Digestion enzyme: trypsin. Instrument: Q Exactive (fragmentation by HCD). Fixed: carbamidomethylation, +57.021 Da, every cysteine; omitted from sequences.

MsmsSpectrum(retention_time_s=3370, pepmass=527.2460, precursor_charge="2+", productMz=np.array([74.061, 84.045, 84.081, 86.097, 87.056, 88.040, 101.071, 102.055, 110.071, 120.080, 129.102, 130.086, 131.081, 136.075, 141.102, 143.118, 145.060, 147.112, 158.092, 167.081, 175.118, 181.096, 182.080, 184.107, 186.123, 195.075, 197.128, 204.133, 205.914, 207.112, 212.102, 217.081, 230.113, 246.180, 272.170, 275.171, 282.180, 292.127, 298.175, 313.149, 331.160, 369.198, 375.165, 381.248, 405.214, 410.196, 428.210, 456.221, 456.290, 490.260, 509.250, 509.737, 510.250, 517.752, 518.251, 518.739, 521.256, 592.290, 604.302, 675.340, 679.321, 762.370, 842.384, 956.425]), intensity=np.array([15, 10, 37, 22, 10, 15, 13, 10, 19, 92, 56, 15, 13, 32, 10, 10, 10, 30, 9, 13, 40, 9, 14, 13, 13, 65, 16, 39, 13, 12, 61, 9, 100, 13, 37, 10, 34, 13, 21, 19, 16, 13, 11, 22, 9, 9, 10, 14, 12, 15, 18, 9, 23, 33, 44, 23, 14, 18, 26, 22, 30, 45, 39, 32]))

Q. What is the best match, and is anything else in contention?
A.
1. PNYSATSEGK, firm

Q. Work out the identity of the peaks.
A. y1 147.112, y2 204.133, y5 521.256, y6 592.290, y7 679.321, y8 842.384, y9 956.425, b2 212.102, b3 375.165, y1-H2O 129.102, y1-NH3 130.086, y2-H2O 186.123, y7-H2O++ 331.160, b2-NH3 195.075, a2 184.107, imm(T) 74.061, imm(E-H2O) 84.045, imm(K-NH3) 84.081, imm(N) 87.056, imm(E) 102.055, imm(Y) 136.075

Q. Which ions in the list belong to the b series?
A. b2 and b3.

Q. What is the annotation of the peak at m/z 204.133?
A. m/z 204.133 represents y2, namely the last 2 residues (GK), charge 1+.

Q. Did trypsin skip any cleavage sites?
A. Missed sites: 0.

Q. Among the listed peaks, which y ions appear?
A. y1, y2, y5, y6, y7, y8 and y9.